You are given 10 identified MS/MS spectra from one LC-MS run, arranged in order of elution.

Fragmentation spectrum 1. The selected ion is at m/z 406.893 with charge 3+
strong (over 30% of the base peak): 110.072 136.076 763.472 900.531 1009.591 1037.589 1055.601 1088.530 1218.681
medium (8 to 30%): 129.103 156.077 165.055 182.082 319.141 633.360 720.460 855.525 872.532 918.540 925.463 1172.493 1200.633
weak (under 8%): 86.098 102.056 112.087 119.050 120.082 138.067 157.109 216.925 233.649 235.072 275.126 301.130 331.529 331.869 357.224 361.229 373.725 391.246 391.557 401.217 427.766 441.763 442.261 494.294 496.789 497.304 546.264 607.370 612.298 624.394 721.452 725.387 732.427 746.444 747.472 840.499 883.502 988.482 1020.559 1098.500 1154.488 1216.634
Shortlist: {"RLSHLRHHY": "high"}
Interpreted peaks: 86.098 immonium L/I; 110.072 immonium H; 112.087 immonium R-NH3; 136.076 immonium Y; 182.082 y1; 275.126 int(HH); 301.130 y2-H2O; 319.141 y2; 357.224 b3; 373.725 b6-NH3++; 401.217 prec-NH3+++; 441.763 b7-H2O++; 442.261 b7-NH3++; 607.370 b5; 612.298 y4; 725.387 y5; 746.444 b6-NH3; 763.472 b6; 872.532 a7; 883.502 b7-NH3; 900.531 b7; 1009.591 a8; 1020.559 b8-NH3; 1037.589 b8

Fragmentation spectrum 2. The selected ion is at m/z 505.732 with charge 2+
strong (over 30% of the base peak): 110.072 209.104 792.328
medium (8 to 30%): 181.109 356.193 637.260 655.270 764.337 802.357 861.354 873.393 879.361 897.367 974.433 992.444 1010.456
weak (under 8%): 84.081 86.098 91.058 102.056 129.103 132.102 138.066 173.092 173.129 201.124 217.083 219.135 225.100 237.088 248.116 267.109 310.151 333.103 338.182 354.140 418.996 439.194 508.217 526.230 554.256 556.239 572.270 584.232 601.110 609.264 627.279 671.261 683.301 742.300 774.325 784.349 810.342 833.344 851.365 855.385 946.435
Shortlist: {"HATESEHSL": "high"}
Interpreted peaks: 86.098 immonium L/I; 102.056 immonium E; 110.072 immonium H; 132.102 y1; 173.092 int(AT); 181.109 a2; 201.124 y2-H2O; 209.104 b2; 217.083 int(ES); 219.135 y2; 225.100 int(HS); 267.109 int(EH); 310.151 b3; 338.182 y3-H2O; 354.140 int(SEH); 356.193 y3; 439.194 b4; 508.217 b5-H2O; 526.230 b5; 554.256 y5-H2O; 572.270 y5; 627.279 a6; 637.260 b6-H2O; 655.270 b6; 683.301 y6-H2O; 764.337 a7; 774.325 b7-H2O; 784.349 y7-H2O; 792.328 b7; 802.357 y7; 851.365 a8; 855.385 y8-H2O; 861.354 b8-H2O; 873.393 y8; 879.361 b8; 1010.456 prec

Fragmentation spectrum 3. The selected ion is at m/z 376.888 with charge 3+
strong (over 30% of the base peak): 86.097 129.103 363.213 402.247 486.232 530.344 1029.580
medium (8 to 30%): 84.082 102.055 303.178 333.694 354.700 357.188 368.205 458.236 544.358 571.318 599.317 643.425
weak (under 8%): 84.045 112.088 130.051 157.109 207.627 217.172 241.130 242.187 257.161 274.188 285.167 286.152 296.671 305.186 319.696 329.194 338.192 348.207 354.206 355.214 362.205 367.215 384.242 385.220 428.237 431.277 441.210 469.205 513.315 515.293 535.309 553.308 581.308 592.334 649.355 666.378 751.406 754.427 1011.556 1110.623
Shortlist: {"REAELKQRV": "high"}
Interpreted peaks: 84.045 immonium E-H2O; 84.082 immonium K-NH3; 86.097 immonium L/I; 102.055 immonium E; 112.088 immonium R-NH3; 242.187 int(LK); 257.161 y2-NH3; 274.188 y2; 285.167 int(QR); 286.152 b2; 329.194 a3; 357.188 b3; 385.220 y3-NH3; 402.247 y3; 428.237 b7++; 458.236 a4; 469.205 b4-NH3; 486.232 b4; 513.315 y4-NH3; 530.344 y4; 571.318 a5; 581.308 b5-H2O; 599.317 b5; 643.425 y5

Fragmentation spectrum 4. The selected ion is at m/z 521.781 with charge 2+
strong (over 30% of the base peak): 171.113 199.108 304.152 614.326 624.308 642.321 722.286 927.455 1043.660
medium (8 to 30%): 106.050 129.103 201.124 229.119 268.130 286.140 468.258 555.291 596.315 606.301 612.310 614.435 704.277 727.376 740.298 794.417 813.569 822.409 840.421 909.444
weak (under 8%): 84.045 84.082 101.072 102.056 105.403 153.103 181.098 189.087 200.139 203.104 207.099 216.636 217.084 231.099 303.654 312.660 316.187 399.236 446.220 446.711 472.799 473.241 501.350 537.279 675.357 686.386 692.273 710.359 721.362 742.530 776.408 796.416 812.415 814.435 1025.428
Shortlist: {"VEQKQNPTV": "fairly high"}
Interpreted peaks: 84.045 immonium E-H2O; 84.082 immonium K-NH3; 101.072 immonium Q; 102.056 immonium E; 201.124 a2; 229.119 b2; 316.187 y3; 686.386 y6; 727.376 b6
Likely also present: TEAKLVRKV (2+, m/z 522.33): 231.099 b2; 501.350 y4; 614.435 y5; 742.530 y6; 813.569 y7

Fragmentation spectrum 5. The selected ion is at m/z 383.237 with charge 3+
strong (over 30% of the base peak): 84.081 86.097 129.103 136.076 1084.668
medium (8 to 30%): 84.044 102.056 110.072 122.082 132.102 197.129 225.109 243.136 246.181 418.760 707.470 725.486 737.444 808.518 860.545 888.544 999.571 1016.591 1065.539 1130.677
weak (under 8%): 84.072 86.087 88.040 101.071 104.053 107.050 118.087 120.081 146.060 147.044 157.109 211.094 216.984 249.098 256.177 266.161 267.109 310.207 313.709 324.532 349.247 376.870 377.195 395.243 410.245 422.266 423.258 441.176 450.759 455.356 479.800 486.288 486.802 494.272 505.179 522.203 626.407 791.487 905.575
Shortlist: {"RVKNKVYQL": "high"}
Interpreted peaks: 84.044 immonium Q-NH3; 84.081 immonium K-NH3; 86.097 immonium L/I; 101.071 immonium Q; 132.102 y1; 136.076 immonium Y; 243.136 y2-NH3; 256.177 b2; 313.709 b5++; 626.407 b5; 707.470 b6-H2O; 725.486 b6; 860.545 a7; 888.544 b7; 999.571 b8-NH3; 1016.591 b8

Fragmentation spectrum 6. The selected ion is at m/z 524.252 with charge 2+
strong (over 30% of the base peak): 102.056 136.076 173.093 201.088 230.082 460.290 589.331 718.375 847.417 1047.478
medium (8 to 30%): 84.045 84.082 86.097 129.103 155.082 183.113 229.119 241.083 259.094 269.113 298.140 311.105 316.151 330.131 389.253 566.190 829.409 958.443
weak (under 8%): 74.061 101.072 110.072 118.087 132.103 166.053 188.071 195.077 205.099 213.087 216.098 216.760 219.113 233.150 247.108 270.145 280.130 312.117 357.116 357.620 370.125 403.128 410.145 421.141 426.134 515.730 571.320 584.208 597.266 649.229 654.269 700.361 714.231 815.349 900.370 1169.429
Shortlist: {"AEEEEARTI": "high"}
Interpreted peaks: 74.061 immonium T; 84.045 immonium E-H2O; 86.097 immonium L/I; 102.056 immonium E; 132.103 y1; 173.093 a2; 201.088 b2; 233.150 y2; 241.083 int(EE-H2O); 259.094 int(EE); 312.117 b3-H2O; 330.131 b3; 389.253 y3; 460.290 y4; 571.320 y5-H2O; 589.331 y5; 700.361 y6-H2O; 718.375 y6; 815.349 b7; 829.409 y7-H2O; 847.417 y7; 958.443 y8-H2O

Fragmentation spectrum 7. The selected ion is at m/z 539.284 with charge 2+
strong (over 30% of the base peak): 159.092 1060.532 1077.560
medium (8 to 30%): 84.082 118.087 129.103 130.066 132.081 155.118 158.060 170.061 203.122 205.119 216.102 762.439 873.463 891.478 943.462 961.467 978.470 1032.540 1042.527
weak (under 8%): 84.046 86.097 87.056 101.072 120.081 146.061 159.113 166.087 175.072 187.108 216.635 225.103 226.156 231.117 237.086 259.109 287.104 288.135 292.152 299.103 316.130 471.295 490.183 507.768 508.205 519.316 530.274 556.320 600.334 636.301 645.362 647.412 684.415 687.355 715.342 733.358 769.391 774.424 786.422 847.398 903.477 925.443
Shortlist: {"WEDKKVSSV": "high"}
Interpreted peaks: 84.046 immonium E-H2O; 84.082 immonium K-NH3; 118.087 y1; 159.092 immonium W; 187.108 y2-H2O; 205.119 y2; 288.135 a2; 292.152 y3; 316.130 b2; 471.295 int(DKKV); 519.316 y5; 647.412 y6; 687.355 b5; 762.439 y7; 769.391 b6-NH3; 786.422 b6; 891.478 y8; 943.462 b8-NH3; 1077.560 prec

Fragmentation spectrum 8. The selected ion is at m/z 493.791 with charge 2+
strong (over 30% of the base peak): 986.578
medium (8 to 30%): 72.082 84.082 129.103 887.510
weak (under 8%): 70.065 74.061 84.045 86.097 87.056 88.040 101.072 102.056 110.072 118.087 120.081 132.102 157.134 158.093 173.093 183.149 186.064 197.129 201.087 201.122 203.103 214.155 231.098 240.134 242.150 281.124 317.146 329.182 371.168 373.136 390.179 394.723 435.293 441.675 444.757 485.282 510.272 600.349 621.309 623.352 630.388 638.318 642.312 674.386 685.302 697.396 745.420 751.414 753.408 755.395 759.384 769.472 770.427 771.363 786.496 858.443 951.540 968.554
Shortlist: {"AERSGLRVV": "fairly high"}
Interpreted peaks: 72.082 immonium V; 84.045 immonium E-H2O; 86.097 immonium L/I; 102.056 immonium E; 118.087 y1; 173.093 a2; 201.087 b2; 485.282 prec-NH3++; 630.388 y6; 753.408 b7-NH3; 769.472 y7-NH3; 770.427 b7; 786.496 y7; 986.578 prec

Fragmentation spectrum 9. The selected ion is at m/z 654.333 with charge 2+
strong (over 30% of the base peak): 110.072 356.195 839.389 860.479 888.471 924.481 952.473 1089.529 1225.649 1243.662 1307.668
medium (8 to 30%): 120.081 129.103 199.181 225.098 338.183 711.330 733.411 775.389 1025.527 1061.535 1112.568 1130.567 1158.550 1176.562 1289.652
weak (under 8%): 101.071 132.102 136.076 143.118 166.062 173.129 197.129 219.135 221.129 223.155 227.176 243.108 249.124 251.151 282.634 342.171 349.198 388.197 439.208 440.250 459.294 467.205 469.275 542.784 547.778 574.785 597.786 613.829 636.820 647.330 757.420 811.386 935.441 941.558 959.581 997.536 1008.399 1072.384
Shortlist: {"RM[+15.9949]YPFQIHSI": "high"}
Interpreted peaks: 101.071 immonium Q; 110.072 immonium H; 120.081 immonium F; 132.102 y1; 136.076 immonium Y; 219.135 y2; 223.155 int(IH-CO); 225.098 int(HS); 251.151 int(IH); 338.183 y3-H2O; 356.195 y3; 439.208 a3; 467.205 b3; 469.275 y4; 647.330 b5-CH4SO; 711.330 b5; 775.389 b6-CH4SO; 839.389 b6; 888.471 b7-CH4SO; 924.481 a7; 935.441 b7-NH3; 952.473 b7; 1025.527 b8-CH4SO; 1061.535 a8; 1089.529 b8; 1112.568 b9-CH4SO; 1158.550 b9-H2O; 1176.562 b9; 1307.668 prec

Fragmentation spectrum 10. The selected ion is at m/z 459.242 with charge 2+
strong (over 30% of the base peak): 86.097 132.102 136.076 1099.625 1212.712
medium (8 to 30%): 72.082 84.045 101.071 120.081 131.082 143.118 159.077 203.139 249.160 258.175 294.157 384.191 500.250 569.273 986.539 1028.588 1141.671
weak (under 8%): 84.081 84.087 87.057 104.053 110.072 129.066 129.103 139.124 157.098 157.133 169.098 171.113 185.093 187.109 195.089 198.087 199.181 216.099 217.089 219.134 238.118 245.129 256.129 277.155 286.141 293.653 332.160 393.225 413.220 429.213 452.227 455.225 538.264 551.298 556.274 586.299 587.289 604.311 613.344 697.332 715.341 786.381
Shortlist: {"SPFPASQAL": "high"}
Interpreted peaks: 84.045 immonium Q-NH3; 86.097 immonium L/I; 101.071 immonium Q; 120.081 immonium F; 132.102 y1; 157.098 a2; 185.093 b2; 203.139 y2; 238.118 int(PAS-H2O); 256.129 int(PAS); 332.160 b3; 384.191 int(PASQ); 413.220 int(PFPA); 429.213 b4; 455.225 int(PASQA); 500.250 b5; 569.273 b6-H2O; 587.289 b6; 697.332 b7-H2O; 715.341 b7; 786.381 b8

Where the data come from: The analysed material came from Homo sapiens. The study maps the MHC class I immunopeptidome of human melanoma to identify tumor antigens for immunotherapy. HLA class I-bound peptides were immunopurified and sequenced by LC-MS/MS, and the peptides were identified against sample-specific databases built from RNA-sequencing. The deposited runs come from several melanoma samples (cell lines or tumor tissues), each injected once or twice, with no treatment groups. The sample: extract: MHC class I immunoprecipitated peptides. A protease was not used on the sample before the peptides were measured. The peptides were measured on orbitrap.